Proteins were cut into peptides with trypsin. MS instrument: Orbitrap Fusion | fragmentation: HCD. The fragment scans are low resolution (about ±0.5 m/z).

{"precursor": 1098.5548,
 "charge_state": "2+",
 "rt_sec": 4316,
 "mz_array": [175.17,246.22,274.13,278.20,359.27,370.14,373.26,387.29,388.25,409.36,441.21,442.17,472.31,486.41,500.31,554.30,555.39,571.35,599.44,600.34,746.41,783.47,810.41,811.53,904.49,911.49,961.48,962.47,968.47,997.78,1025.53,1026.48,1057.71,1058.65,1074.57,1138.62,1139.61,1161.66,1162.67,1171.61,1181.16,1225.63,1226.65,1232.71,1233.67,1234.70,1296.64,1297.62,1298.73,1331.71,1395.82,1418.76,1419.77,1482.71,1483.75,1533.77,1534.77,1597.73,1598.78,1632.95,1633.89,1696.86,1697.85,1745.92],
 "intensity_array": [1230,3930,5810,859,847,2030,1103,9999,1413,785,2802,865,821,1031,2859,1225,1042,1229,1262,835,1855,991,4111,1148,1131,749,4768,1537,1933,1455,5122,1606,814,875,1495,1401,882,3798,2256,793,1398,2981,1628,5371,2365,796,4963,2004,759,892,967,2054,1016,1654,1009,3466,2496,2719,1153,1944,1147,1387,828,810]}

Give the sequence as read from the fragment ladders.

Taking the precursor at m/z 1098.5548 with its charge of 2+, we get a neutral mass of 2195.095 Da.

y ladder (C-terminus first), start = water + proton (19.018):
y1 175.17: +156.15 = R
y 810.41: +635.24 = a stretch of undetermined residues
y 911.49: +101.08 = T
y 968.47: +56.98 = G
y 1025.53: +57.06 = G
y 1138.62: +113.09 = L/I
y 1225.63: +87.01 = S
y 1296.64: +71.01 = A
y 1395.82: +99.18 = V
y 1482.71: +86.89 = S
y 1597.73: +115.02 = D
y 1696.86: +99.13 = V
From the end of the y ladder to the whole peptide (MH+): 499.24 = a stretch of undetermined residues

b series | from N-terminus | start H+ (1.007):
b2 274.13: +273.12 = a gap that could be C(+57.02) + L/I, or S + W
b3 387.29: +113.16 = L/I
b4 500.31: +113.02 = L/I
b5 599.44: +99.13 = V
b 1058.65: +459.21 = a stretch of undetermined residues
b 1171.61: +112.96 = L/I

Combined: [273.12 Da]LLVDSVASLGGT[635.24 Da]R. These steps give only the mass of each gap. L = Leu or Ile.

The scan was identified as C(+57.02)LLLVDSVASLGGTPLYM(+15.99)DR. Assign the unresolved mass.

C(+57.02)L weighs 273.115, for the gap of 273.12.
PLYM(+15.99)D weighs 635.262, for the gap of 635.24.
Peptide mass: 2195.097 Da (calculated).

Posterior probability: 0.99
Annotation:
175.17	y1
810.41	y6
911.49	y7
968.47	y8
1025.53	y9
1138.62	y10
1225.63	y11
1296.64	y12
1395.82	y13
1482.71	y14
1597.73	y15
1696.86	y16
274.13	b2
387.29	b3
500.31	b4
599.44	b5
1058.65	b10
1171.61	b11
783.47	b7-H2O
246.22	a2
359.27	a3
472.31	a4
571.35	a5
388.25	b3+i
811.53	y6+i
1026.48	y9+i
1139.61	y10+i
1226.65	y11+i
1297.62	y12+i
1598.78	y15+i
1697.85	y16+i